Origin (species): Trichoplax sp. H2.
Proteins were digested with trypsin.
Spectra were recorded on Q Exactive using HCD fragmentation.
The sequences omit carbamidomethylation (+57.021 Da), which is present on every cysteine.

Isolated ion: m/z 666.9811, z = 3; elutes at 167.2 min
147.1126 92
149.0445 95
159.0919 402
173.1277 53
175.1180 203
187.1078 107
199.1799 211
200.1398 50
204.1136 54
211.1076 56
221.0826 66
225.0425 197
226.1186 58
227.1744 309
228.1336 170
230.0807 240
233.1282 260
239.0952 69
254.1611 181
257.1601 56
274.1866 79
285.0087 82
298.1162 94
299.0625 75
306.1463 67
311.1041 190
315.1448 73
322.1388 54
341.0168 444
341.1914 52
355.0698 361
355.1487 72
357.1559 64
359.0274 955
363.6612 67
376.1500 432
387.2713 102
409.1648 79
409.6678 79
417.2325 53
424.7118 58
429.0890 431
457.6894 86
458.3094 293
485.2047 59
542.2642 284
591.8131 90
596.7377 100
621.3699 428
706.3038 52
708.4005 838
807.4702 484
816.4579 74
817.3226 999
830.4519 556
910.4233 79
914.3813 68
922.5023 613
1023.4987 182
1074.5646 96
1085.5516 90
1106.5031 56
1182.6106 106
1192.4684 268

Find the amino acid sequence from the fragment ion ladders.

The precursor m/z of 666.9811 at charge 3+ translates to a neutral mass of 1997.921 Da.

y series, read from the C-terminus, beginning at water plus a proton (19.018):
y1 175.1180: +156.1002 = R
y2 274.1866: +99.0686 = V
y3 387.2713: +113.0847 = L/I
y4 458.3094: +71.0381 = A
y5 621.3699: +163.0605 = Y
y6 708.4005: +87.0306 = S
y7 807.4702: +99.0697 = V
y8 922.5023: +115.0321 = D
y9 1085.5516: +163.0493 = Y
y10 1182.6106: +97.0590 = P
Subtract the last y ion from the whole peptide (MH+): 816.32 = an unread stretch

We read the b series from the N-terminus, starting from a proton (1.007):
b2 254.1611: +253.1538 = tentatively P + R, order unknown
b3 341.1914: +87.0303 = S
b5 542.2642: +201.0728 = tentatively N + S, order unknown
b7 817.3226: +275.0584 = tentatively C(+57.02) + D, order unknown
b8 914.3813: +97.0587 = P
b10 1192.4684: +278.0871 = tentatively D + Y, or M + M(+15.99), order unknown

Together the steps give [253.1538 Da]S[201.0728 Da][275.0584 Da]PYDVSYALVR, with each open stretch written as its mass. Leu and Ile weigh the same, so both are written L.

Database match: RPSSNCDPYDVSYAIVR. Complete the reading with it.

253.1538 = RP (calculated 253.154)
201.0728 = SN (calculated 201.075)
275.0584 = C[Carbamidomethyl]D (calculated 275.058)
Peptide mass: 1997.927 Da (calculated).

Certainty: 0.99
Marked peaks: y1 175.1180 | internal VS 187.1078 | b2 254.1611 | y2-NH3 257.1601 | y2 274.1866 | internal SYA 322.1388 | b3 341.1914 | internal DPY 376.1500 | y3 387.2713 | b7 2+ 409.1648 | b7 2+ isotope 409.6678 | b8 2+ 457.6894 | y4 458.3094 | b5 542.2642 | y10 2+ 591.8131 | b10 2+ 596.7377 | y5 621.3699 | y6 708.4005 | y7 807.4702 | b7 817.3226 | b8 914.3813 | y8 922.5023 | y9 1085.5516 | y10 1182.6106 | b10 1192.4684